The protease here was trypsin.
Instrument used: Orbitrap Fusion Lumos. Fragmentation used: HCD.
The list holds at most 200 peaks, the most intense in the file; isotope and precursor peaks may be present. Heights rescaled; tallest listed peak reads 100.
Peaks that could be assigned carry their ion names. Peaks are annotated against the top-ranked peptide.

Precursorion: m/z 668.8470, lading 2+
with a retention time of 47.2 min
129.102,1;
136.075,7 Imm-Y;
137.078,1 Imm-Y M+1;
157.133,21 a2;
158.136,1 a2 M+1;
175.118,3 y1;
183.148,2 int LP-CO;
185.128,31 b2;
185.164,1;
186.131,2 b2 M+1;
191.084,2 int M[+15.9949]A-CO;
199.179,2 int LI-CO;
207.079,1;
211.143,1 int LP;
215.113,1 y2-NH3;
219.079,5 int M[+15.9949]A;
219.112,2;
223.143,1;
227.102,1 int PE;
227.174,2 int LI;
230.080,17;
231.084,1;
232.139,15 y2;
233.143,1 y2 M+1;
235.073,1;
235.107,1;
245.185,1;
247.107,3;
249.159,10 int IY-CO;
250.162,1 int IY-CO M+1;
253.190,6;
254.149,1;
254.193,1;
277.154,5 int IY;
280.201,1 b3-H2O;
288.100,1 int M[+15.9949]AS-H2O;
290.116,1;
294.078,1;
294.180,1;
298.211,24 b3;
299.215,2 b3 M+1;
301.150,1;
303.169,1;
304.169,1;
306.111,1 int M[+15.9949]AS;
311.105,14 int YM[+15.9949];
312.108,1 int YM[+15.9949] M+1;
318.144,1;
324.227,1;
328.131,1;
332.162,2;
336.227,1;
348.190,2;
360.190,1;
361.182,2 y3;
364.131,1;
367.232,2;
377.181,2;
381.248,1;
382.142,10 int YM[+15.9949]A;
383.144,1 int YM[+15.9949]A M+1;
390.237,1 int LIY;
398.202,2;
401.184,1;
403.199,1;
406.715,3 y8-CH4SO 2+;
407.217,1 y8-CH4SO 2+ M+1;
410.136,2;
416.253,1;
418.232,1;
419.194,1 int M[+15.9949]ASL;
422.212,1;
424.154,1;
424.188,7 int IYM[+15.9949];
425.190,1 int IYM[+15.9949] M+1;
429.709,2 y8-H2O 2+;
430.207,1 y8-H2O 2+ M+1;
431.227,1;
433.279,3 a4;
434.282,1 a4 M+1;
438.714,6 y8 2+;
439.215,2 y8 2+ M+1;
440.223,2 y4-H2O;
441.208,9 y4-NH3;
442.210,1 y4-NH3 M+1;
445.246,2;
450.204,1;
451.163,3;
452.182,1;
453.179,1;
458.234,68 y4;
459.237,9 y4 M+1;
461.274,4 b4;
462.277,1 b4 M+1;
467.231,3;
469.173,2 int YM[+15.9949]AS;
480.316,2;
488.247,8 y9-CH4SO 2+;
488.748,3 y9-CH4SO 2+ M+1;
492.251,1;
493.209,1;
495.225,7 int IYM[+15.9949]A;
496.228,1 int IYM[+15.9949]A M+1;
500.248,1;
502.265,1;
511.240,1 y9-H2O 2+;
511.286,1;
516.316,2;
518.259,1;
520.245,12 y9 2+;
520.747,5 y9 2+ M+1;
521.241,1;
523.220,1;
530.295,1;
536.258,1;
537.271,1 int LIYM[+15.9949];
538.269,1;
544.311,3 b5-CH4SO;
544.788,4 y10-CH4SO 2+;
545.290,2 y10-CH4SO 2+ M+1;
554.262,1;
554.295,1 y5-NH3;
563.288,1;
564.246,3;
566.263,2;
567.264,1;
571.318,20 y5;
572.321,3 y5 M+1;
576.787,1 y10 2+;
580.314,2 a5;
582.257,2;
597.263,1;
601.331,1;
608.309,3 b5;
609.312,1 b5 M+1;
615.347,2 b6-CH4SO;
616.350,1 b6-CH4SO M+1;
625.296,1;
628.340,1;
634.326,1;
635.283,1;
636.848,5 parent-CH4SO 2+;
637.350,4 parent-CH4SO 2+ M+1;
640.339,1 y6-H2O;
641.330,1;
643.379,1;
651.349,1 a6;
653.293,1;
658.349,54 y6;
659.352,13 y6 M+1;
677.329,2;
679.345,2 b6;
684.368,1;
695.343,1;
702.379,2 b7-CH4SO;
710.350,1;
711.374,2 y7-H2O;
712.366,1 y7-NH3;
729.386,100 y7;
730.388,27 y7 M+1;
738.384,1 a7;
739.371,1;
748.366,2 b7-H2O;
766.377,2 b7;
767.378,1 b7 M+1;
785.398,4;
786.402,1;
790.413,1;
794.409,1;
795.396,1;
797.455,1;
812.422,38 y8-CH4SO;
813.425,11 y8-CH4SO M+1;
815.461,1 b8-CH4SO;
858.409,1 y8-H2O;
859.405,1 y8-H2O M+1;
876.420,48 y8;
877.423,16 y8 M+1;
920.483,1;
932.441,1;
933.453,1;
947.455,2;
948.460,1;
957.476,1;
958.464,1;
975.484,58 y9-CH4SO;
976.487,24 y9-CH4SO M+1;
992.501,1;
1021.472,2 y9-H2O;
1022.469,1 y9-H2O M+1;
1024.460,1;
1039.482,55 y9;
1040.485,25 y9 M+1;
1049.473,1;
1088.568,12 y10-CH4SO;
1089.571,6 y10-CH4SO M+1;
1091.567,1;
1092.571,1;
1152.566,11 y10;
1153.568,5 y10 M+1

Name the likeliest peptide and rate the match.
ALIYM[+15.9949]ASLPEGR (almost certain)